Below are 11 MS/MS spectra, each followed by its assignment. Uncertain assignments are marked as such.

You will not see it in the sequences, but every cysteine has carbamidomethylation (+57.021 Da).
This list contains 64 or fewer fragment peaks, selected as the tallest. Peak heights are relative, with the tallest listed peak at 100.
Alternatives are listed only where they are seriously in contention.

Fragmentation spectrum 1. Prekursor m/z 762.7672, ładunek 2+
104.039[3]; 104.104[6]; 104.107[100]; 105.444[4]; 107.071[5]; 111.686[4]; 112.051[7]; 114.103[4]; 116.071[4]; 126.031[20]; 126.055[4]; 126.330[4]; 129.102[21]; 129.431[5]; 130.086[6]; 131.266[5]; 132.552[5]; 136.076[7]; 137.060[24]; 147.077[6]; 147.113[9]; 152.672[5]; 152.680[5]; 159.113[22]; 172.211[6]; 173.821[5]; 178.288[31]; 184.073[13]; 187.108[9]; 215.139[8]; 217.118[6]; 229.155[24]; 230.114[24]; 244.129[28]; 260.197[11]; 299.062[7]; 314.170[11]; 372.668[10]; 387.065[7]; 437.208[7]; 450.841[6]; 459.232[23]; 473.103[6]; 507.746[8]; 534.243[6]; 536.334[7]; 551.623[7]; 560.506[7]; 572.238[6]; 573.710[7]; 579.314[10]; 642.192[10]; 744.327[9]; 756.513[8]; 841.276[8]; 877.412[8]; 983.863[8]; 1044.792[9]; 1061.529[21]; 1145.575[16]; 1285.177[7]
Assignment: no reliable match

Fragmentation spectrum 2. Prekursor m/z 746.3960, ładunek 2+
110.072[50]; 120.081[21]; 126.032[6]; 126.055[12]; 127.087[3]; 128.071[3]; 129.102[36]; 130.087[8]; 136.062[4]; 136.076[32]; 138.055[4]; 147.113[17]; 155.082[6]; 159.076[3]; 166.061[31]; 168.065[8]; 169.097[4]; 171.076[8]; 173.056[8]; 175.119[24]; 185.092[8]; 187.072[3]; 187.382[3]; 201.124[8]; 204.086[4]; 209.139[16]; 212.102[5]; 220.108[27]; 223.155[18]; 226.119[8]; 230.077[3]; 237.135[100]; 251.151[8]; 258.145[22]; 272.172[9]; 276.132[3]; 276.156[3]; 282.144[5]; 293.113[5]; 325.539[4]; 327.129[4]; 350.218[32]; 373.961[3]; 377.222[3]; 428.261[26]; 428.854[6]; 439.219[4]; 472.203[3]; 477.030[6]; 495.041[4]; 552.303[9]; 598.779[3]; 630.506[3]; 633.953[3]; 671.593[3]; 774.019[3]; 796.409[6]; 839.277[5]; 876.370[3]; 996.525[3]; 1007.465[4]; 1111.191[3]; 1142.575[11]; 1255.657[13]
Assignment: VHIFQTVDLYEK [90%]
Explained peaks:
110.072[50] imm H; 120.081[21] imm F; 126.032[6] none; 126.055[12] none; 127.087[3] none; 128.071[3] none; 129.102[36] y1-H2O; 130.087[8] y1-NH3; 136.062[4] none; 136.076[32] imm Y; 138.055[4] none; 147.113[17] y1; 155.082[6] none; 159.076[3] none; 166.061[31] none; 168.065[8] none; 169.097[4] none; 171.076[8] none; 173.056[8] none; 175.119[24] none; 185.092[8] none; 187.072[3] none; 187.382[3] none; 201.124[8] TV internal; 204.086[4] none; 209.139[16] a2; 212.102[5] none; 220.108[27] none; 223.155[18] HI-CO internal; 226.119[8] none; 230.077[3] none; 237.135[100] b2; 251.151[8] HI internal; 258.145[22] y2-H2O; 272.172[9] none; 276.132[3] none; 276.156[3] y2; 282.144[5] none; 293.113[5] YE internal; 325.539[4] none; 327.129[4] none; 350.218[32] b3; 373.961[3] none; 377.222[3] none; 428.261[26] none; 428.854[6] none; 439.219[4] y3; 472.203[3] none; 477.030[6] none; 495.041[4] none; 552.303[9] y4; 598.779[3] none; 630.506[3] none; 633.953[3] none; 671.593[3] none; 774.019[3] none; 796.409[6] none; 839.277[5] none; 876.370[3] none; 996.525[3] none; 1007.465[4] none; 1111.191[3] none; 1142.575[11] y9; 1255.657[13] y10

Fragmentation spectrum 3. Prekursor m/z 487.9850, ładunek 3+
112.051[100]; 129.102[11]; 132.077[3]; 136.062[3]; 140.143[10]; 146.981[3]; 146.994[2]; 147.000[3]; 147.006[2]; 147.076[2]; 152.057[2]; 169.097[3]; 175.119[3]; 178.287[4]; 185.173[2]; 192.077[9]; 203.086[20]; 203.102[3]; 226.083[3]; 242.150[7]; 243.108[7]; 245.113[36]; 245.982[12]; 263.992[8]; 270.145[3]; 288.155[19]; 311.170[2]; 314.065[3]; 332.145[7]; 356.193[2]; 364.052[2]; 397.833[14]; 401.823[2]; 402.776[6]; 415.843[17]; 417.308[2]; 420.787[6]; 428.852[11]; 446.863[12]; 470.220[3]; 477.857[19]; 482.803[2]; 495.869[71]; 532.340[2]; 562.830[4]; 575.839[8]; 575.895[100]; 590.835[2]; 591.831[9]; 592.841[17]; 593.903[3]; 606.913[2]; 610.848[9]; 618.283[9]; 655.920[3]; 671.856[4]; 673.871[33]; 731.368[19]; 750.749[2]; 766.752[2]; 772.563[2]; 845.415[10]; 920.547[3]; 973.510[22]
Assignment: KILKFLTSSAILK [55%]
Explained peaks:
112.051[100] none; 129.102[11] y1-H2O; 132.077[3] none; 136.062[3] none; 140.143[10] none; 146.981[3] none; 146.994[2] none; 147.000[3] none; 147.006[2] none; 147.076[2] none; 152.057[2] none; 169.097[3] none; 175.119[3] none; 178.287[4] none; 185.173[2] none; 192.077[9] none; 203.086[20] none; 203.102[3] none; 226.083[3] none; 242.150[7] none; 243.108[7] none; 245.113[36] none; 245.982[12] none; 263.992[8] none; 270.145[3] none; 288.155[19] none; 311.170[2] none; 314.065[3] none; 332.145[7] none; 356.193[2] none; 364.052[2] none; 397.833[14] none; 401.823[2] none; 402.776[6] none; 415.843[17] none; 417.308[2] none; 420.787[6] none; 428.852[11] none; 446.863[12] none; 470.220[3] none; 477.857[19] none; 482.803[2] none; 495.869[71] none; 532.340[2] none; 562.830[4] none; 575.839[8] none; 575.895[100] none; 590.835[2] none; 591.831[9] none; 592.841[17] none; 593.903[3] none; 606.913[2] none; 610.848[9] none; 618.283[9] none; 655.920[3] none; 671.856[4] none; 673.871[33] none; 731.368[19] none; 750.749[2] none; 766.752[2] none; 772.563[2] none; 845.415[10] none; 920.547[3] none; 973.510[22] none

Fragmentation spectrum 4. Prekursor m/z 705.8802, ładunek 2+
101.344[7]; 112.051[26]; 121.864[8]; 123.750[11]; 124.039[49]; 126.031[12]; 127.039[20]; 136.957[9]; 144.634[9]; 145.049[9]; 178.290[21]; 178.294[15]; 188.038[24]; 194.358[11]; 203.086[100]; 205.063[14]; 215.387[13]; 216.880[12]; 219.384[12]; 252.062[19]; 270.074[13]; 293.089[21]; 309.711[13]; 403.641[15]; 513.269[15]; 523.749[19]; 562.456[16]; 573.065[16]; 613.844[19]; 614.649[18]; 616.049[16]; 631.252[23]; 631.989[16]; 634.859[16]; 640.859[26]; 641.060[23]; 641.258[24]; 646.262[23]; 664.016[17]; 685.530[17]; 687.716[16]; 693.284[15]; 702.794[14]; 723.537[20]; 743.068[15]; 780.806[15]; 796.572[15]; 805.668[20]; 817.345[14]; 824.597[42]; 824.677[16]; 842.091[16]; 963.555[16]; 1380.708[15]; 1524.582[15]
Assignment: unidentified

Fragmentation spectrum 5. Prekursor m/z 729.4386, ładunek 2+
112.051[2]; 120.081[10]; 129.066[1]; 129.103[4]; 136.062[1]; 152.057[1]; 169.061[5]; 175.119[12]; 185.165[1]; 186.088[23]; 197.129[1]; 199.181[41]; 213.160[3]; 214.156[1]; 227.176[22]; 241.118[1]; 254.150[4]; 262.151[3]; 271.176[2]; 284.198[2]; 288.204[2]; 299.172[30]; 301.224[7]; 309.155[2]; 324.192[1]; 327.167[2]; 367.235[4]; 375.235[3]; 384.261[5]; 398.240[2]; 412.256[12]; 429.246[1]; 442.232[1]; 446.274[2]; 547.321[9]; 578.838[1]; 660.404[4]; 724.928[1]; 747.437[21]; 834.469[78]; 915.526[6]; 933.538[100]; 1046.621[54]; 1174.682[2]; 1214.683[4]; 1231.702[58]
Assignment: LIGQIVSSITASLR [99%]
Explained peaks:
112.051[2] none; 120.081[10] none; 129.066[1] none; 129.103[4] none; 136.062[1] none; 152.057[1] none; 169.061[5] none; 175.119[12] y1; 185.165[1] IV-CO internal; 186.088[23] GQ internal; 197.129[1] none; 199.181[41] a2; 213.160[3] IV internal; 214.156[1] none; 227.176[22] b2; 241.118[1] none; 254.150[4] none; 262.151[3] none; 271.176[2] y2-NH3; 284.198[2] b3; 288.204[2] y2; 299.172[30] IGQ internal; 301.224[7] none; 309.155[2] none; 324.192[1] none; 327.167[2] none; 367.235[4] none; 375.235[3] y3; 384.261[5] a4; 398.240[2] GQIV internal; 412.256[12] b4; 429.246[1] y4-NH3; 442.232[1] none; 446.274[2] y4; 547.321[9] y5; 578.838[1] y11-H2O^2; 660.404[4] y6; 724.928[1] none; 747.437[21] y7; 834.469[78] y8; 915.526[6] y9-H2O; 933.538[100] y9; 1046.621[54] y10; 1174.682[2] y11; 1214.683[4] y12-NH3; 1231.702[58] y12

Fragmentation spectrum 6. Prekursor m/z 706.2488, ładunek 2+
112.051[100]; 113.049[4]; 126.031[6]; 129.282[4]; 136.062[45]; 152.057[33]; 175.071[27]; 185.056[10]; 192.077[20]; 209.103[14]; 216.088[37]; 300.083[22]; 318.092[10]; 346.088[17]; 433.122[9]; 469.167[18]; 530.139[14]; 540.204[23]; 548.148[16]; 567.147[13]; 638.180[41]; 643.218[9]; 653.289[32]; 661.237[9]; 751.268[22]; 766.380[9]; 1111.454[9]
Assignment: unknown

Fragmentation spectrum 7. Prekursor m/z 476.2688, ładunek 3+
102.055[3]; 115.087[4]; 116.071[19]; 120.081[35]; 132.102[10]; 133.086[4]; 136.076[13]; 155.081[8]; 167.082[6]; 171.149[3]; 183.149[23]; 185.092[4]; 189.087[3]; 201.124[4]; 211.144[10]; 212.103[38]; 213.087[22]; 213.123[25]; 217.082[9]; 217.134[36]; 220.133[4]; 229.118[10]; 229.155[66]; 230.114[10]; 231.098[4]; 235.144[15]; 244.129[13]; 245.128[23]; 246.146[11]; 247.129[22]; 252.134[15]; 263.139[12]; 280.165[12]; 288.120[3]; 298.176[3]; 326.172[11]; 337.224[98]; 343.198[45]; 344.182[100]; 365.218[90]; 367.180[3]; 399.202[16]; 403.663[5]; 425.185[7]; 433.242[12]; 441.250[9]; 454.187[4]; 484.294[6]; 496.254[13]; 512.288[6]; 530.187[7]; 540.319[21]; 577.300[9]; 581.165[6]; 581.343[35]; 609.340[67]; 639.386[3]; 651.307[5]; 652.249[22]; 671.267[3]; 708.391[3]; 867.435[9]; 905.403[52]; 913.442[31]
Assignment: unknown

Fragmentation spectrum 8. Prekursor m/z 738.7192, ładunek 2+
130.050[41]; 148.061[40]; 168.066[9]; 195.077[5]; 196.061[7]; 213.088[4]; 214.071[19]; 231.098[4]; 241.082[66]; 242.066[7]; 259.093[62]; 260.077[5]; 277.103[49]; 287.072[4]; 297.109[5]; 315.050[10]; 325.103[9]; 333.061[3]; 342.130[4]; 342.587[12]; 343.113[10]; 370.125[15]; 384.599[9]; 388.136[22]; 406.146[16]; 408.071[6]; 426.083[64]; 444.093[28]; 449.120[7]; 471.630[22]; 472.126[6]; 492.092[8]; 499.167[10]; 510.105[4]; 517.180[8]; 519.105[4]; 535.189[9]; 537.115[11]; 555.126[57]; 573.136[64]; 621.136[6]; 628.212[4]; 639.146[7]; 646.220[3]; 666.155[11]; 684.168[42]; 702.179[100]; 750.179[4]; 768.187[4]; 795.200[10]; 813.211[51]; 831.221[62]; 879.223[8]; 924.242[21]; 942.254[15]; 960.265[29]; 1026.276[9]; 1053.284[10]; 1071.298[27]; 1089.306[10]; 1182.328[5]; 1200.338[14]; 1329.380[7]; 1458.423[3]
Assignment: none found

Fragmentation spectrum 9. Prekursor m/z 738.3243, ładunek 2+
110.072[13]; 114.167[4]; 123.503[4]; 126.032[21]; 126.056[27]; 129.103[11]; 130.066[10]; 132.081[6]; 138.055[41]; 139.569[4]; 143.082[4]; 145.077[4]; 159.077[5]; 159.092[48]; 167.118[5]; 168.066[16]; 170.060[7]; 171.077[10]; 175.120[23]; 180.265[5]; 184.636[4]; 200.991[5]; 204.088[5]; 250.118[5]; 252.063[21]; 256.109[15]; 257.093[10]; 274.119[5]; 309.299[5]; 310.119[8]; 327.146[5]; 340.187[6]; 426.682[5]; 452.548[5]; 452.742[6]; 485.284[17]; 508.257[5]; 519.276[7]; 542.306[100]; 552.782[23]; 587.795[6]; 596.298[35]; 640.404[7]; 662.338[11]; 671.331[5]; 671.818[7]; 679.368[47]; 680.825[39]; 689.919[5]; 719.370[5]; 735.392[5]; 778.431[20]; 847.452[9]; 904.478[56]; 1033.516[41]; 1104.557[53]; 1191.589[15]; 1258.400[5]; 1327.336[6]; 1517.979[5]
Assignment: WSAEGS(+79.97)VHGPNVR [99%]
Explained peaks:
110.072[13] imm H; 114.167[4] none; 123.503[4] none; 126.032[21] none; 126.056[27] none; 129.103[11] none; 130.066[10] none; 132.081[6] none; 138.055[41] none; 139.569[4] none; 143.082[4] none; 145.077[4] none; 159.077[5] SA internal; 159.092[48] imm W; 167.118[5] none; 168.066[16] none; 170.060[7] none; 171.077[10] none; 175.120[23] y1; 180.265[5] none; 184.636[4] none; 200.991[5] none; 204.088[5] none; 250.118[5] none; 252.063[21] none; 256.109[15] b2-H2O; 257.093[10] none; 274.119[5] b2; 309.299[5] none; 310.119[8] none; 327.146[5] b3-H2O; 340.187[6] y6^2; 426.682[5] none; 452.548[5] none; 452.742[6] y9-H3PO4^2; 485.284[17] y4; 508.257[5] none; 519.276[7] none; 542.306[100] y5; 552.782[23] y11-H3PO4^2; 587.795[6] none; 596.298[35] y12-H3PO4^2; 640.404[7] none; 662.338[11] y6-NH3; 671.331[5] none; 671.818[7] none; 679.368[47] y6; 680.825[39] none; 689.919[5] none; 719.370[5] none; 735.392[5] none; 778.431[20] y7; 847.452[9] y8-H3PO4; 904.478[56] y9-H3PO4; 1033.516[41] y10-H3PO4; 1104.557[53] y11-H3PO4; 1191.589[15] y12-H3PO4; 1258.400[5] none; 1327.336[6] none; 1517.979[5] none

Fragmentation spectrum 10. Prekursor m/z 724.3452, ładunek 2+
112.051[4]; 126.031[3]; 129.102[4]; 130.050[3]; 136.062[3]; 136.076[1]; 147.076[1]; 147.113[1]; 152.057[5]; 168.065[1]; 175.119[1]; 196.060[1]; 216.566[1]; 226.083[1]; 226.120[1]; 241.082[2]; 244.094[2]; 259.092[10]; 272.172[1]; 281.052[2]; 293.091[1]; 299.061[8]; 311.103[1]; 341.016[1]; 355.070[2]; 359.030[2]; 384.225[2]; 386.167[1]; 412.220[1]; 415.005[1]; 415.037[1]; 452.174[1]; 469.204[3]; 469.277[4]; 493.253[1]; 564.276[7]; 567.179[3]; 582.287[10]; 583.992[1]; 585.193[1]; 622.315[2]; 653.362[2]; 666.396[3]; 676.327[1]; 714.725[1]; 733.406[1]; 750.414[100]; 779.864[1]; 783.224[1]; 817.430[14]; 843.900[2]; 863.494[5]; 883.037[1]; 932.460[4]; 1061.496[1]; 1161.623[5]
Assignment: TSS(+79.97)QTIPPSPGPAK [60%] / TSSQT(+79.97)IPPSPGPAK [20%] / TS(+79.97)SQTIPPSPGPAK [10%] / T(+79.97)SSQTIPPSPGPAK [5%]
Too few site-determining ions to place the modification firmly.
Explained peaks (top candidate):
112.051[4] none; 126.031[3] none; 129.102[4] y1-H2O; 130.050[3] none; 136.062[3] none; 136.076[1] none; 147.076[1] none; 147.113[1] y1; 152.057[5] none; 168.065[1] none; 175.119[1] none; 196.060[1] none; 216.566[1] none; 226.083[1] none; 226.120[1] GPA internal; 241.082[2] none; 244.094[2] none; 259.092[10] none; 272.172[1] none; 281.052[2] none; 293.091[1] none; 299.061[8] none; 311.103[1] none; 341.016[1] none; 355.070[2] none; 359.030[2] none; 384.225[2] none; 386.167[1] b4-H3PO4; 412.220[1] none; 415.005[1] none; 415.037[1] none; 452.174[1] none; 469.204[3] none; 469.277[4] y5; 493.253[1] none; 564.276[7] none; 567.179[3] b5-H2O; 582.287[10] none; 583.992[1] none; 585.193[1] b5; 622.315[2] none; 653.362[2] y7; 666.396[3] none; 676.327[1] none; 714.725[1] none; 733.406[1] none; 750.414[100] y8; 779.864[1] none; 783.224[1] none; 817.430[14] none; 843.900[2] none; 863.494[5] y9; 883.037[1] none; 932.460[4] none; 1061.496[1] none; 1161.623[5] y12-H3PO4

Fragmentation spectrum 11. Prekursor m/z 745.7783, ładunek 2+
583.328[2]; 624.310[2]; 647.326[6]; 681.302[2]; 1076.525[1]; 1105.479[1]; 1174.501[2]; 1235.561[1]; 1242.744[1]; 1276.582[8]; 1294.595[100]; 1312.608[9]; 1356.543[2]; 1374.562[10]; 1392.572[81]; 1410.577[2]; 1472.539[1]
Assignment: SMS(+79.97)RTGS(+79.97)FGSTGR [45%] / S(+79.97)MSRTGS(+79.97)FGSTGR [15%] / SMS(+79.97)RT(+79.97)GSFGSTGR [15%] / S(+79.97)MSRT(+79.97)GSFGSTGR [5%]
Too few site-determining ions to place the modification firmly.
Explained peaks (top candidate):
583.328[2] none; 624.310[2] y6; 647.326[6] none; 681.302[2] none; 1076.525[1] none; 1105.479[1] y10; 1174.501[2] y11-H3PO4; 1235.561[1] none; 1242.744[1] none; 1276.582[8] none; 1294.595[100] none; 1312.608[9] none; 1356.543[2] none; 1374.562[10] none; 1392.572[81] none; 1410.577[2] none; 1472.539[1] none

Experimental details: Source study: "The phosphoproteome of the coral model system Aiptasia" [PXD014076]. This sample is of Exaiptasia diaphana origin. Urea lysis, FASP trypsin/Lys-C digestion, high pH reversed-phase fractionation, TiO2 phosphopeptide enrichment, nanoLC on C18 with Q Exactive HF (DDA) or Orbitrap Fusion Lumos (DIA). Protein digestion was performed with trypsin. The software merged each recognised isotope cluster into one peak at charge 1.